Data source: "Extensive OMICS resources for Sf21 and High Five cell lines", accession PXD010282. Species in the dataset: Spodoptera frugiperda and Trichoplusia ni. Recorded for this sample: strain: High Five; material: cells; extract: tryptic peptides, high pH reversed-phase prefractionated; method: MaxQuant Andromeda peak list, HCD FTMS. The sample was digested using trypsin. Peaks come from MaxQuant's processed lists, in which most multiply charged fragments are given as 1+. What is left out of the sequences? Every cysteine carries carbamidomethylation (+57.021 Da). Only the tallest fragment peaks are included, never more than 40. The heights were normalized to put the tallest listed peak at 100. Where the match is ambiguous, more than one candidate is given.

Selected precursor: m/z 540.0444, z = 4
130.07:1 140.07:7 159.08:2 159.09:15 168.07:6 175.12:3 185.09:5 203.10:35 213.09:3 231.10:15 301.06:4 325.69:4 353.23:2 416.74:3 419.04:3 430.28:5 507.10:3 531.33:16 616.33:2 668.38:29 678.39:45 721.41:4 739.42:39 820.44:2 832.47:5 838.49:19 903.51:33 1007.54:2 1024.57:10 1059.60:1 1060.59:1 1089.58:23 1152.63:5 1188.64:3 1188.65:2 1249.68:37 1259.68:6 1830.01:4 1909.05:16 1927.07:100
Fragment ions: 175.12 y1 +R, 430.28 y4 +AAL, 531.33 y5 +T, 668.38 y6 +H, 739.42 y7 +A, 838.49 y8 +V, 1024.57 y9 +W, 1152.63 y11 +GA, 1249.68 y12 +P, 1830.01 y17, 1927.07 y18 +P, 231.10 b2 +TE, 325.69 y6-H2O++, 721.41 y7-H2O, 1007.54 y9-NH3, 1909.05 y18-H2O, 213.09 b2-H2O, 203.10 a2, 353.23 PVR internal, 678.39 PVRPID internal, 159.09 imm(W)
Putative peptide: TEPVRPIDPGAWVAHTAALR
Confidence: confident
Modifications: none; Chemical formula: C97H153N29O27; Theoretical neutral mass: 2156.1491 Da; Intensity explained: 78%; Backbone bonds with an ion: 11 of 19; Observed mass: 2156.148 Da; Residues whose order the peaks leave open: T1-E2, V4-D8, G10-A11, A17-L19